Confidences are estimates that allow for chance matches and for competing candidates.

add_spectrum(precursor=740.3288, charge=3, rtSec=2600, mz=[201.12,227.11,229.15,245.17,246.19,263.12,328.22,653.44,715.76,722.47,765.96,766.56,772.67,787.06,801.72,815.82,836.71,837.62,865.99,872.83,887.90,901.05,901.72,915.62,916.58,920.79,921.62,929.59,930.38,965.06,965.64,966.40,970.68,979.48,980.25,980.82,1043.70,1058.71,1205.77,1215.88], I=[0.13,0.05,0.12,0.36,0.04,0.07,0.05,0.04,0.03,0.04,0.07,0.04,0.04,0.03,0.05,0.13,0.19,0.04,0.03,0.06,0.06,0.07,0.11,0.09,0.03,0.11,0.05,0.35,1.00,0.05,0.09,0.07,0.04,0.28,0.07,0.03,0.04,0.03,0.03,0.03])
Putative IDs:
  DLVTSHFDSGRPTEEEGVED, probability 99%
Molecular formula: C92H139N25O39
Precursor mass error: -0.7 ppm
Measured neutral mass: 2217.965 Da
Termini: one end was not made by the enzyme
Order taken from the database: D1-L2, T4-H6, F7-D8, S9-E15, E19-D20
Peaks accounted for: 201.12: a2 | 229.15: b2 | 245.17: y2-18 | 263.12: y2 | 328.22: b3 | 653.44: b6 | 836.71: b15(2+) | 901.05: b16(2+) | 915.62: b8 | 916.58: b8 13C | 920.79: b17-18(2+) or b17-17(2+) | 929.59: b17(2+)

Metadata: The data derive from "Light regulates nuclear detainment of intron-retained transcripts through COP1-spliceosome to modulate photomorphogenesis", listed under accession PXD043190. Sample organism: Arabidopsis thaliana. Proteins were subjected to digestion with trypsin. Spectra were recorded on Orbitrap Fusion using HCD fragmentation. Fragments were measured at unit resolution, so match them within 0.5 m/z.